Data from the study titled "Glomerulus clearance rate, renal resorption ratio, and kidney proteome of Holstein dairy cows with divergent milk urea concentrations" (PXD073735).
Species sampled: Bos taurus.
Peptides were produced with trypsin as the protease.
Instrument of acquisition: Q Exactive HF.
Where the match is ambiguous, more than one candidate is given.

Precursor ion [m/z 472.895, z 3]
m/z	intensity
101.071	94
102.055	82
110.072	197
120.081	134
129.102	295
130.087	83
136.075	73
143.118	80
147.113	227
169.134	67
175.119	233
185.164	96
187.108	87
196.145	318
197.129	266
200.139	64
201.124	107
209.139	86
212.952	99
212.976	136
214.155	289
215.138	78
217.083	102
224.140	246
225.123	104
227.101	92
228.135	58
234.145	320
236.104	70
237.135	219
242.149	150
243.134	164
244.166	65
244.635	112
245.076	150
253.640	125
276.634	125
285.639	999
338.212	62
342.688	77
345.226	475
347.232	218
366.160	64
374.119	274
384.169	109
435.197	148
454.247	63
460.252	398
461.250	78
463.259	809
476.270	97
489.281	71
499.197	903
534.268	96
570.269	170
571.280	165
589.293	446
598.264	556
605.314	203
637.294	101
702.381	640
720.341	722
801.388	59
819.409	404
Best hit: HVM[+15.9949]DVVDEELSK
Conf.: very strong
Lower-ranked matches: none
Formula: C59H97N15O23S
Share of listed intensity explained: 40%
Bonds covered: 10 of 11
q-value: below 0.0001
Protein match: Lon protease homolog, mitochondrial (LONP1, Q59HJ6)
Protein's organism: Bos taurus
Measured neutral mass: 1415.663 Da
Ions assigned:
101.071	94	?
102.055	82	immonium E
110.072	197	immonium H
120.081	134	?
129.102	295	y1-18
130.087	83	y1-17
136.075	73	?
143.118	80	?
147.113	227	y1
169.134	67	?
175.119	233	?
185.164	96	?
187.108	87	?
196.145	318	?
197.129	266	?
200.139	64	?
201.124	107	?
209.139	86	a2
212.952	99	?
212.976	136	?
214.155	289	?
215.138	78	?
217.083	102	?
224.140	246	?
225.123	104	?
227.101	92	?
228.135	58	?
234.145	320	y2
236.104	70	?
237.135	219	b2
242.149	150	?
243.134	164	?
244.166	65	?
244.635	112	?
245.076	150	?
253.640	125	?
276.634	125	?
285.639	999	?
338.212	62	?
342.688	77	?
345.226	475	?
347.232	218	y3
366.160	64	b3-18
374.119	274	int DEE
384.169	109	b3
435.197	148	b4-64
454.247	63	?
460.252	398	?
461.250	78	?
463.259	809	?
476.270	97	y4
489.281	71	?
499.197	903	b4
534.268	96	b5-64
570.269	170	a5
571.280	165	?
589.293	446	?
598.264	556	b5
605.314	203	y5
637.294	101	?
702.381	640	?
720.341	722	y6
801.388	59	?
819.409	404	y7